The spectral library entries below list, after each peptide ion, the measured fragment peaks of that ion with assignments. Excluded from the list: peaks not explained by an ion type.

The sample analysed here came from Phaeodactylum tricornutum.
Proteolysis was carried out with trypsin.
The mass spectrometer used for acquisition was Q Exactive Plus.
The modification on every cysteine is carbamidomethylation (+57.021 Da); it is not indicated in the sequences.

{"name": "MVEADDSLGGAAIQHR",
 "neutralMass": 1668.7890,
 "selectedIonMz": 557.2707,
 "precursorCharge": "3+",
 "productMz": [175.119, 203.121, 228.134, 231.116, 312.180, 318.092, 405.217, 440.236, 553.317, 624.366, 695.391, 752.413, 792.400, 809.437, 922.524, 1009.558],
 "ab": [360, 1000, 130, 221, 121, 67, 72, 232, 201, 225, 70, 240, 117, 894, 177, 91],
 "assignment": ["y1", "a2", "internal LGG", "b2", "y2", "internal DDS", "y8++", "y3", "y4", "y5", "y6", "y7", "y8-NH3", "y8", "y9", "y10"]}
Posterior probability: 99%